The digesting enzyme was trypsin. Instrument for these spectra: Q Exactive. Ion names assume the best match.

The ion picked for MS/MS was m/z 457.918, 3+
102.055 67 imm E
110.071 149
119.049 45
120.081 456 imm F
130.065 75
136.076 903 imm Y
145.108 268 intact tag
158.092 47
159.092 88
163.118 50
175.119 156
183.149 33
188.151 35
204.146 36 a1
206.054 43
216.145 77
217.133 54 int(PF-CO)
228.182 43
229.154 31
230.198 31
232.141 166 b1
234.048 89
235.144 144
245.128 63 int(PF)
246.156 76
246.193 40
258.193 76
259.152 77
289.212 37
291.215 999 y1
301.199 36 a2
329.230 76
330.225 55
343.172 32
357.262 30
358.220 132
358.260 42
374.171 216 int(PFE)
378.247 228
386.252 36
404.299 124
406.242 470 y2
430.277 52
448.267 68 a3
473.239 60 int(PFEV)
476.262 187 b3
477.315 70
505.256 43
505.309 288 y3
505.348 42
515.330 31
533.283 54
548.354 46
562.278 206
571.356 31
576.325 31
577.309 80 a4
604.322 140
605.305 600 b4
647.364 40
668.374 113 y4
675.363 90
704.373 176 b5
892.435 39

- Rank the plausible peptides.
  [iTRAQ4plex]-SPFEVYVDK[iTRAQ4plex]
Probability: 0.99

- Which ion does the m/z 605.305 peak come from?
  At m/z 605.305 the ion is b4, which denotes the first 4 residues (SPFE), charge 1+.